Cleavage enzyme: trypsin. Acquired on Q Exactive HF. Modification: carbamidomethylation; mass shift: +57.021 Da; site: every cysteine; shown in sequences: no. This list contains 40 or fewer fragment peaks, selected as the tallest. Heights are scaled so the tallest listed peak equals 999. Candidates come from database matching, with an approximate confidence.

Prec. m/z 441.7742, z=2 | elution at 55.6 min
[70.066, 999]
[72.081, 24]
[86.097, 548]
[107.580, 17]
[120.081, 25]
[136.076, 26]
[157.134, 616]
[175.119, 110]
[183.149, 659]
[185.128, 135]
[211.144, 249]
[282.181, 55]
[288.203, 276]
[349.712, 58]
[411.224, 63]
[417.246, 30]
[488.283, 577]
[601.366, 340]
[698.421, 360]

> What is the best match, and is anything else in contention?
ALPLAELR
Confidence in the match: very strong, 99%

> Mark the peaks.
immonium P 70.066, LP-CO internal 183.149, a2+ 157.134, y4+ 488.283, immonium L/I 86.097, y6+ 698.421, y5+ 601.366, y2+ 288.203, LP internal 211.144, b2+ 185.128, y1+ 175.119, PLAE internal 411.224, y6++ 349.712, b3+ 282.181, y3+ 417.246

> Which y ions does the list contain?
y1, y2, y3, y4, y5 and y6.

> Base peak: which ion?
m/z 70.066 is immonium P: the immonium ion of proline.